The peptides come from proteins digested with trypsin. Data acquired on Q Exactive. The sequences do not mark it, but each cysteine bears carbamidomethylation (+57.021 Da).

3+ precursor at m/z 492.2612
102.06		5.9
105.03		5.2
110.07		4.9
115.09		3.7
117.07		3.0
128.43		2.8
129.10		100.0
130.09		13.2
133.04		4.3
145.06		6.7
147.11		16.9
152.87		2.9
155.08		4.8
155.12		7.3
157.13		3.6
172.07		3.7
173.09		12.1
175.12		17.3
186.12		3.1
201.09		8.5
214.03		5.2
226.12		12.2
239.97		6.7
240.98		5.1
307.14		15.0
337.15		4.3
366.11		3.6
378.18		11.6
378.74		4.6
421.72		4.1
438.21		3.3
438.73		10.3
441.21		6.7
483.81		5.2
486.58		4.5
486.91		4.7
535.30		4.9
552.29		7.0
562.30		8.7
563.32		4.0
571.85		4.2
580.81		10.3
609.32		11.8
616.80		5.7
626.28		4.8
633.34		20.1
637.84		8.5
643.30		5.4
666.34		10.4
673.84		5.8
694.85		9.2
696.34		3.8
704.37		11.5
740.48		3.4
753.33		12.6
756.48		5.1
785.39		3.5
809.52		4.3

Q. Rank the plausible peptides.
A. KAEAENKAAALACK [99%]

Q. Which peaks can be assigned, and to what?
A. 147.11 is y1+ +K | 307.14 is y2+ +C | 378.18 is y3+ +A | 562.30 is y5+ +AL | 633.34 is y6+ +A | 704.37 is y7+ +A | 673.84 is y13++ | 643.30 is b6+ | 421.72 is b8++ +KA | 129.10 is y1-H2O+ | 130.09 is y1-NH3+ | 626.28 is b6-NH3+ | 486.58 is precursor-NH3+++ | 102.06 is Imm-E | 133.04 is Imm-C(cam)

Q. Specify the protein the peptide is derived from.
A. ATP-dependent RNA helicase DHX30 (DHX30, Q7L2E3, Homo sapiens), residues 297 to 310 (other genes whose proteins hold it: 2).

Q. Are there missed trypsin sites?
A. 2 missed, following K1 and K7.

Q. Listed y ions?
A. y1, y2, y3, y5, y6, y7 and y13.